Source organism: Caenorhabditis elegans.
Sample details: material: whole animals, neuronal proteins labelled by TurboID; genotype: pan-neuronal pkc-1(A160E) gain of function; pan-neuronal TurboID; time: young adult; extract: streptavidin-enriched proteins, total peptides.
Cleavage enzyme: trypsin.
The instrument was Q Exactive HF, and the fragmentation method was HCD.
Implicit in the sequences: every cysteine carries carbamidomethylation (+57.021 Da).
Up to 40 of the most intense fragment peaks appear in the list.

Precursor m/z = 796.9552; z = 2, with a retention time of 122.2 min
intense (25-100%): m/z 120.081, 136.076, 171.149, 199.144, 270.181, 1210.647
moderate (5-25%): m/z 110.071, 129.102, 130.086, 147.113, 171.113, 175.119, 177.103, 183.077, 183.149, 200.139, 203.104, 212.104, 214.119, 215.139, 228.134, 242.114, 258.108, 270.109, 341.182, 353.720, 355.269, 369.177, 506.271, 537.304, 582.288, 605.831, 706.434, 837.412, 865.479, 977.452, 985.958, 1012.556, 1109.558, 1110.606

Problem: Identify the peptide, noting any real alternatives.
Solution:
- VVALPTFSQLYVQK 0.99

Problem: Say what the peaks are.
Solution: b3 (270.181) | b2 (199.144) | y10 (1210.647) | imm(F) (120.081) | a2 (171.149) | imm(Y) (136.076) | y1-NH3 (130.086) | int. VQ (228.134) | y1-H2O (129.102) | y7 (865.479) | y10++ (605.831) | y1 (147.113) | y8 (1012.556) | y4 (537.304) | int. VQ-CO (200.139) | int. VA (171.113)

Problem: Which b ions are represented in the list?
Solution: b2 and b3.

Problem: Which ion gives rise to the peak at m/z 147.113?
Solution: The identity of the m/z 147.113 peak is y1: the last residue (K), charge 1+.